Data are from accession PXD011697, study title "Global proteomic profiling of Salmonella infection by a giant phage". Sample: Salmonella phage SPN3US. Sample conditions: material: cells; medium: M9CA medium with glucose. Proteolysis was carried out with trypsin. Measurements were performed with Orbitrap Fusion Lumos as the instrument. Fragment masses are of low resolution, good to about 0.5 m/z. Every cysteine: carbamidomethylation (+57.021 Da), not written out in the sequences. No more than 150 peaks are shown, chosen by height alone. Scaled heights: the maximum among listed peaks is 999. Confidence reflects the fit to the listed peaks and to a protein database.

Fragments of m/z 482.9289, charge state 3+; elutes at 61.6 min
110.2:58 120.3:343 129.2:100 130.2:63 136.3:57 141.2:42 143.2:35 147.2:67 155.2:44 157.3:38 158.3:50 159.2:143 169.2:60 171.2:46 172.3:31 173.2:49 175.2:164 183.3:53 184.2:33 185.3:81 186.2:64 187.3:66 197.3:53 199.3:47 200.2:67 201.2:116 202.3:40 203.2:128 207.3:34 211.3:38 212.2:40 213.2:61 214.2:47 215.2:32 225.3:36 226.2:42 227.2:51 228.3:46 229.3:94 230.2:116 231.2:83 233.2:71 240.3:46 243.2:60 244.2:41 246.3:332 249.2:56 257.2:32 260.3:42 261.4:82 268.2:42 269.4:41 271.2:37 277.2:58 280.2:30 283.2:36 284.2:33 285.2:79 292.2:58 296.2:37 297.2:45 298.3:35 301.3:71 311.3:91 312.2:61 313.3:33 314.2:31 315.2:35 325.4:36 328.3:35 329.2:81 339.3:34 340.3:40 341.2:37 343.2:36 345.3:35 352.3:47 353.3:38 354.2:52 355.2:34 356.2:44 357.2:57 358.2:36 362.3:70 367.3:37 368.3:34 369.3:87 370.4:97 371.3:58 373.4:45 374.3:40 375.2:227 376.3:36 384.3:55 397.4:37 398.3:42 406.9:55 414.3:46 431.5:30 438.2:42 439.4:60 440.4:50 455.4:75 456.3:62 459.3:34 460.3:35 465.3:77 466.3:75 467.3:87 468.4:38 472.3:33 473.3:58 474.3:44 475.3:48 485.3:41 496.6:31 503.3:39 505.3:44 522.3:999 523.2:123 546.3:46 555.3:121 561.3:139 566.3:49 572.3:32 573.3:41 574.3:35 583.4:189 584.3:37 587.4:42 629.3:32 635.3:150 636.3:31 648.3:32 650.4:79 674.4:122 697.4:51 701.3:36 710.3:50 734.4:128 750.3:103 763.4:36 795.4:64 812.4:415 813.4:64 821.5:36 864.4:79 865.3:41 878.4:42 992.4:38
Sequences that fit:
1. KANGLVNDIFEAR	high, 99%
Modifications: none; Mass error: +1.5 ppm; Cleavages seen: 8 of 12; Measured neutral mass: 1445.765 Da
Ion assignments:
120.3 → imm(F)
175.2 → y1
200.2 → b2
246.3 → y2
375.2 → y3
376.3 → y3 13C
467.3 → b5-NH3
522.3 → y4
523.2 → y4 13C
583.4 → b6
584.3 → b6 13C
635.3 → y5
636.3 → y5 13C
750.3 → y6
812.4 → b8
813.4 → b8 13C